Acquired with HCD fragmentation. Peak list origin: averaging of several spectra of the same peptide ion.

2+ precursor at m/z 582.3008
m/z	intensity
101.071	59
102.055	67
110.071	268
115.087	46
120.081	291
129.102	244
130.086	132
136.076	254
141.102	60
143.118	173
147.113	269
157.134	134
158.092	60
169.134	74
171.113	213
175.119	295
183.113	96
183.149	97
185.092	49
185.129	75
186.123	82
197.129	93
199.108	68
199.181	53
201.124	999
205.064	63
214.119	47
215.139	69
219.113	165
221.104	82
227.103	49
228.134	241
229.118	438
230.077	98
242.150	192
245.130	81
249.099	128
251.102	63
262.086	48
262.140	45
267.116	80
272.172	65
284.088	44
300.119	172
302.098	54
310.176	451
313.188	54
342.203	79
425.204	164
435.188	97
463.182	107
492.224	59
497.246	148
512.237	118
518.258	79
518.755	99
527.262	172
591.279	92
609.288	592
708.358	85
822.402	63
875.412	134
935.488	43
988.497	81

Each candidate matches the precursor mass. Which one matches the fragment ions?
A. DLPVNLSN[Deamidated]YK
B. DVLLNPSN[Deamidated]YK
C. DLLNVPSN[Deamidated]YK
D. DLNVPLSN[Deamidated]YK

Option C. How many b and y ions match? 6 for A, 5 for B, 10 for C and 6 for D.

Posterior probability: 99%
Fragment annotation: {"y1": 147.113, "y2": 310.176, "y3": 425.204, "y4": 512.237, "y5": 609.288, "y6": 708.358, "y7": 822.402, "y8": 935.488, "b2": 229.118, "b3": 342.203, "y1-H2O": 129.102, "y1-NH3": 130.086, "y5-H2O": 591.279, "a2": 201.124, "internal VP-CO": 169.134, "internal PS": 185.092, "internal NV-CO": 186.123, "internal VP": 197.129, "internal NV": 214.119, "internal LN": 228.134, "internal PSN[Deamidated]": 300.119, "internal PSN[Deamidated]Y": 463.182, "imm. Y": 136.076}